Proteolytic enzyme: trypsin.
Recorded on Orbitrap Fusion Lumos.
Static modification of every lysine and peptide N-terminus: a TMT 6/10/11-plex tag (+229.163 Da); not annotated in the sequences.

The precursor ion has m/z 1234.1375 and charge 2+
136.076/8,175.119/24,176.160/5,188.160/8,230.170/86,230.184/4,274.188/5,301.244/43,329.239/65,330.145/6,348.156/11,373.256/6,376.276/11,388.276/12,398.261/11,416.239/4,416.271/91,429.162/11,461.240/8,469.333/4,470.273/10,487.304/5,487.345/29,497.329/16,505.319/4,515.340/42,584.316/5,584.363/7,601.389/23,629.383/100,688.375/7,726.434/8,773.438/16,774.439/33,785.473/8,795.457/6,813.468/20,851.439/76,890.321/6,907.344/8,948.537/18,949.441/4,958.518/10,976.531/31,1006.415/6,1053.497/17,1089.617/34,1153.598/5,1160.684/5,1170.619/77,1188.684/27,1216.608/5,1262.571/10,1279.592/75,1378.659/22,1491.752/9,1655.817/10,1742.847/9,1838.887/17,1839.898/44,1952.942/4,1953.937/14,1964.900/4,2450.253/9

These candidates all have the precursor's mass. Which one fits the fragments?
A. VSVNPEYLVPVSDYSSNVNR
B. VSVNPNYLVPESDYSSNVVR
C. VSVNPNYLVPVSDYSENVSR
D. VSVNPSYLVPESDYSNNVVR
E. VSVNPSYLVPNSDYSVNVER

Option D. How many b and y ions does each candidate match? 8 for A, 11 for B, 8 for C, 21 for D and 15 for E.

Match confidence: 0.99
Fragment matches: immonium Y = 136.076 | y1 = 175.119 | tag ion = 230.170 | y2 = 274.188 | a1 = 301.244 | b1 = 329.239 | int(PSY-H2O) = 330.145 | int(PSY) = 348.156 | y3 = 373.256 | a2 = 388.276 | b2-H2O = 398.261 | b2 = 416.271 | int(PESD) = 429.162 | int(PSYL) = 461.240 | y4-NH3 = 470.273 | y4 = 487.304 | a3 = 487.345 | b3-H2O = 497.329 | b3 = 515.340 | y5-NH3 = 584.316 | a4 = 601.389 | b4 = 629.383 | y6 = 688.375 | b5 = 726.434 | a6 = 785.473 | b6-H2O = 795.457 | b6 = 813.468 | y7 = 851.439 | a7 = 948.537 | y8-NH3 = 949.441 | b7-H2O = 958.518 | b7 = 976.531 | y9 = 1053.497 | b8 = 1089.617 | a9 = 1160.684 | b9 = 1188.684 | y11-NH3 = 1262.571 | y11 = 1279.592 | y12 = 1378.659 | y13 = 1491.752 | y16 = 1838.887 | y17 = 1952.942